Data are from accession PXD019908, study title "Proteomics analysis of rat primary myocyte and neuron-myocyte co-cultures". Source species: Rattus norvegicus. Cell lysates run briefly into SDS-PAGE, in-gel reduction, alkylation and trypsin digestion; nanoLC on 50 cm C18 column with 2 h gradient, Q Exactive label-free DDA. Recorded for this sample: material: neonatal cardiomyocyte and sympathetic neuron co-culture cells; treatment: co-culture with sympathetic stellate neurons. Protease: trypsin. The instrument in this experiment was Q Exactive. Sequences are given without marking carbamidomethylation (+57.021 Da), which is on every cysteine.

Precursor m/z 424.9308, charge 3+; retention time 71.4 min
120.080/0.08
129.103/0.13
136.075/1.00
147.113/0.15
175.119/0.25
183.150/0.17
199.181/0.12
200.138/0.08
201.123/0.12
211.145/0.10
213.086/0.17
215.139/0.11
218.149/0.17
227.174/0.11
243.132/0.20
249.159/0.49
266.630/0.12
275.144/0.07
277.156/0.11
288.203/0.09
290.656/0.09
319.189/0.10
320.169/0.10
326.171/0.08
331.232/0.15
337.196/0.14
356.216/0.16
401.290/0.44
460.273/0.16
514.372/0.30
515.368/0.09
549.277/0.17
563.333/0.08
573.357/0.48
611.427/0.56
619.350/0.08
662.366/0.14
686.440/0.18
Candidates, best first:
1) KAHPDLPILIR [99%]
Modified residues: none
Intensity explained: 36%
From protein: NADH dehydrogenase [ubiquinone] 1 alpha subcomplex subunit 2 (Ndufa2, D3ZS58)
Protein positions: 45-55
Neutral mass: 1271.771 Da
Annotated peaks: 175.119 = y1, 200.138 = b2, 266.630 = b5-NH3(2+), 275.144 = b5(2+), 288.203 = y2, 319.189 = b3-H2O, 320.169 = b3-NH3, 326.171 = int PDL, 337.196 = b3, 401.290 = y3, 514.372 = y4, 549.277 = b5, 611.427 = y5, 662.366 = b6